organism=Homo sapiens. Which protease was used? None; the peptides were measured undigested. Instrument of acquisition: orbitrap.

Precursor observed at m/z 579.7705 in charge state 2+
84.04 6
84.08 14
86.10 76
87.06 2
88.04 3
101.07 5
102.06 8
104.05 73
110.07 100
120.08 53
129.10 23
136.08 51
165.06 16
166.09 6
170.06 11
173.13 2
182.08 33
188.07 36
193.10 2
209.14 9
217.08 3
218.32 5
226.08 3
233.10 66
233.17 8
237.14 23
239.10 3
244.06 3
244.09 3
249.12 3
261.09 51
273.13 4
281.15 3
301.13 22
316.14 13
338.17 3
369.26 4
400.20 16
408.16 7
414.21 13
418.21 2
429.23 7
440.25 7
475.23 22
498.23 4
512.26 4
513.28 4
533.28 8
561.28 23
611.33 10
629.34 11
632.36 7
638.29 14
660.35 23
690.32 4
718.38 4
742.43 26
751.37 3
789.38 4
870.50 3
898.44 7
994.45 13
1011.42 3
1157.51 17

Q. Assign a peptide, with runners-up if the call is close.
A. MEFLYHVGY
Confidence in the match: high
Competing matches: nothing close

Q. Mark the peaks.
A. 84.04 (E-H2O immonium), 86.10 (L/I immonium), 102.06 (E immonium), 104.05 (M immonium), 110.07 (H immonium), 120.08 (F immonium), 136.08 (Y immonium), 182.08 (y1), 209.14 (internal HV-CO), 233.10 (a2), 237.14 (internal HV), 239.10 (y2), 261.09 (b2), 273.13 (internal YH-CO), 301.13 (internal YH), 338.17 (y3), 400.20 (internal YHV), 408.16 (b3), 414.21 (internal LYH), 475.23 (y4), 513.28 (internal LYHV), 561.28 (internal FLYH), 638.29 (y5), 751.37 (y6), 898.44 (y7)